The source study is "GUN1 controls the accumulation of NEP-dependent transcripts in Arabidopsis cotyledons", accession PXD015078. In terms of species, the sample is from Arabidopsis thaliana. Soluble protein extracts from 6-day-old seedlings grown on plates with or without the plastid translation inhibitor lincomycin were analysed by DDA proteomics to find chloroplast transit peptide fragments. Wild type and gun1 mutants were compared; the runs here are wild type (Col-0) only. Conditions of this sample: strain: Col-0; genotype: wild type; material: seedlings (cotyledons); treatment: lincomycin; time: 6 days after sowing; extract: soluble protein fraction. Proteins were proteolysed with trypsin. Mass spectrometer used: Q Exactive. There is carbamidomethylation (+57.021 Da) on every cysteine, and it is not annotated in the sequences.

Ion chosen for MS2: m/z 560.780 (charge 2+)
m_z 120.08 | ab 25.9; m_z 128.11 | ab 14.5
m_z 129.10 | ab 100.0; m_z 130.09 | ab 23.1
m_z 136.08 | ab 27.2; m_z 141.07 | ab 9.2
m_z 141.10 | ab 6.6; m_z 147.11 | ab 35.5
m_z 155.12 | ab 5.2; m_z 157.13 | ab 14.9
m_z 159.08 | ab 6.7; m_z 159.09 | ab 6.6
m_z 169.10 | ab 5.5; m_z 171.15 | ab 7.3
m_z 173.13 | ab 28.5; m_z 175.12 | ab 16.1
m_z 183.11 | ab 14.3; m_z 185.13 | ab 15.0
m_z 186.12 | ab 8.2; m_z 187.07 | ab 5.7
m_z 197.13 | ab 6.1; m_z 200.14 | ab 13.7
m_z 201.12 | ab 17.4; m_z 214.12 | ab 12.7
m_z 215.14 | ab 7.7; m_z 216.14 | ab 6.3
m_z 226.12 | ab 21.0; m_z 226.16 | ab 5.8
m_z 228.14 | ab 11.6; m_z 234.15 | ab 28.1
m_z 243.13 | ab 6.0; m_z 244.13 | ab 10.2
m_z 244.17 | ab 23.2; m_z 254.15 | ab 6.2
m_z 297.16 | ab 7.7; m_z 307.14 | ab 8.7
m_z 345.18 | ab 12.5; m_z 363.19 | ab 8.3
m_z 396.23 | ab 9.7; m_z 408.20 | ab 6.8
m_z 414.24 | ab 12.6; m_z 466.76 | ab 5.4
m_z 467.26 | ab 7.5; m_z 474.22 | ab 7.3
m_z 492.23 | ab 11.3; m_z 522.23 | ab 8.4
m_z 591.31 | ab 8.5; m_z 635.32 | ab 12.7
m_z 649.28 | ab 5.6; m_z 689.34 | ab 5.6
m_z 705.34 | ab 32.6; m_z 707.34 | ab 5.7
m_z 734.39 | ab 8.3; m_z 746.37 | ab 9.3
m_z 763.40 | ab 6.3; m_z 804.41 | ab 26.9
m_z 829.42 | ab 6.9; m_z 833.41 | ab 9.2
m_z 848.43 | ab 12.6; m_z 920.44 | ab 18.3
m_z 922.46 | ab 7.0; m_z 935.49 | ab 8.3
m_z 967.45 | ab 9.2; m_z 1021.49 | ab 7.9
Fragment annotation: 147.11 [y1 +K]; 244.17 [y2 +P]; 345.18 [y5 2+ +WCV]; 746.37 [y6 +G]; 833.41 [y7 +S]; 920.44 [y8 +S]; 1021.49 [y9 +T]; 201.12 [b2 +VT]; 129.10 [y1-H2O]; 130.09 [y1-NH3]; 226.16 [y2-H2O]; 408.20 [y7-H2O 2+]; 183.11 [b2-H2O]; 173.13 [a2]; 159.09 [Imm-W]
Peptide: VTSSGWCVPK - 99%
Modified residues: only the fixed ones; Formula: C49H77N13O15S; Monoisotopic mass: 1119.5383 Da; Bond coverage: 7 of 9; Order not shown by the fragments: W6-V8